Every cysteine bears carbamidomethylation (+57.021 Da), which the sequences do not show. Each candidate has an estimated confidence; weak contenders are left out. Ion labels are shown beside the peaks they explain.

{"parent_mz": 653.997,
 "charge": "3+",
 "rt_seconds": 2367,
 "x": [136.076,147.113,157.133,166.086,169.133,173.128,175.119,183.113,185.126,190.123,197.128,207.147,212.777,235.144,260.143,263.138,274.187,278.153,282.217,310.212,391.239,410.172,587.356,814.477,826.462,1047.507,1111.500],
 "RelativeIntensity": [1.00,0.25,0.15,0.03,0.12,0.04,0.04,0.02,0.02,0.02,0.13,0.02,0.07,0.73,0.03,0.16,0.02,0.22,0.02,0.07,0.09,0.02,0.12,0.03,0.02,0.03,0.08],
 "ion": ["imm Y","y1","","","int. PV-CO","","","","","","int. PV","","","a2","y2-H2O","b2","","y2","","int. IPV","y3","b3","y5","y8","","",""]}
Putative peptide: YVM(ox)NDVDRHGGIPVIMK - uncertain; else YVM(ox)NDVDRHGGIPVLMK - uncertain

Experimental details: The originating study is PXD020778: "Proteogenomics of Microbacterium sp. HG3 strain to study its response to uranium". Species sampled: Microbacterium sp. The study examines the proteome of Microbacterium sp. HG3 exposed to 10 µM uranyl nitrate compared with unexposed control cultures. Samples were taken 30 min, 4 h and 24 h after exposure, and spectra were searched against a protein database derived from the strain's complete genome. Recorded for this sample: strain: HG3. Proteolysis: trypsin. Analysis was carried out on Q Exactive HF.